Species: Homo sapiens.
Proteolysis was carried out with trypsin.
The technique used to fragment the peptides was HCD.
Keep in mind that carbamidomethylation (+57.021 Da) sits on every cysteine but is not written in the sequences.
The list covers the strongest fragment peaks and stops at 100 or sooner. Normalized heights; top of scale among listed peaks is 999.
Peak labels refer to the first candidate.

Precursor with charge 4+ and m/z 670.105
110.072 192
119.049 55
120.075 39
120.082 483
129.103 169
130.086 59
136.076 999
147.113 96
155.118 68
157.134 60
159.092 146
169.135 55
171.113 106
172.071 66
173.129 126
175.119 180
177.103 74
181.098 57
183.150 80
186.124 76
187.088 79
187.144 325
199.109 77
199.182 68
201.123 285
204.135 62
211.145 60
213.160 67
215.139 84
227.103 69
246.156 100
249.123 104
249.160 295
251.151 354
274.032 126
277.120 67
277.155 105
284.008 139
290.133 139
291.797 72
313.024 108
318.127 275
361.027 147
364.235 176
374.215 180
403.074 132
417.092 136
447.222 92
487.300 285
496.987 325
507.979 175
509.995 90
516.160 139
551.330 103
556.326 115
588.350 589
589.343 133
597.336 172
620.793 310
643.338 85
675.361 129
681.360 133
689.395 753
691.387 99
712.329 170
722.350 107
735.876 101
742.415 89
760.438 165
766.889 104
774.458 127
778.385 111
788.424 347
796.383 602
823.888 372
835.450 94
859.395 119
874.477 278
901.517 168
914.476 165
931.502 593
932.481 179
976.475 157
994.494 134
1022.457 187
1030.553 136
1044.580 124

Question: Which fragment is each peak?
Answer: 175.119 [y(1)] | 246.156 [y(2)] | 374.215 [y(3)] | 487.300 [y(4)] | 588.350 [y(5)] | 689.395 [y(6)] | 760.438 [y(7)] | 874.477 [y(8)] | 931.502 [y(9)] | 1044.580 [y(10)] | 251.151 [b(2)] | 364.235 [b(3)] | 681.360 [b(6)] | 796.383 [b(7)] | 447.222 [b(8)^2] | 994.494 [b(9)] | 735.876 [b(13)^2] | 742.415 [y(7)-H2O] | 914.476 [y(9)-NH3] | 976.475 [b(9)-H2O] | 620.793 [b(11)-H2O^2] | 171.113 [LG internal] | 172.071 [GN internal] | 173.129 [TV-CO internal] | 181.098 [PT-H2O internal] | 187.144 [IT-CO internal] | 199.109 [PT internal] | 201.123 [TV internal] | 213.160 [VL internal] | 215.139 [IT internal] | 249.160 [LY-CO internal] | 277.155 [LY internal] | 110.072 [immonium H] | 136.076 [immonium Y]

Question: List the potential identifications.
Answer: LHITSEDPTYTVLYLGNATTIQAR, 0.99

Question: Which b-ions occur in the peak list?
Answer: b2, b3, b6, b7, b8, b9 and b13.

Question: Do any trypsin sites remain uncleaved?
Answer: Missed sites: 0.